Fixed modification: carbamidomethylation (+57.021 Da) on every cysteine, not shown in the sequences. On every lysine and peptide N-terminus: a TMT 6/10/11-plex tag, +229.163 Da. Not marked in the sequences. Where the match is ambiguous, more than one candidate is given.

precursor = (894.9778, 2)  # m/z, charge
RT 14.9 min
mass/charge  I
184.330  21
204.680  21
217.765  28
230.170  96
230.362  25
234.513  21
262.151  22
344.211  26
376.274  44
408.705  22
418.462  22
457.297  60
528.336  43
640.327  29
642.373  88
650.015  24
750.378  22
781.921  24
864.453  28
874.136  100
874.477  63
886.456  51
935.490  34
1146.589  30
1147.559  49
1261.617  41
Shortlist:
* NLANPDANTGTDK (confident, 99%)
Modified residues: only the fixed ones; Monoisotopic mass: 1787.9419 Da; Share of listed intensity explained: 54%; Cleavages seen: 7 of 12; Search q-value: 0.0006
Labelled peaks: 230.17 whole tag, 344.21 b1, 376.27 y1, 457.30 b2, 528.34 b3, 642.37 b4, 864.45 y6, 886.46 parent-17(2+), 935.49 y7, 1147.56 y9, 1261.62 y10

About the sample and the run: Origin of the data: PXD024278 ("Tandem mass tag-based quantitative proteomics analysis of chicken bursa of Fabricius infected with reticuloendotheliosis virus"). The sample derives from Gallus gallus. Proteolysis: trypsin. Which instrument and fragmentation? Q Exactive Plus and HCD.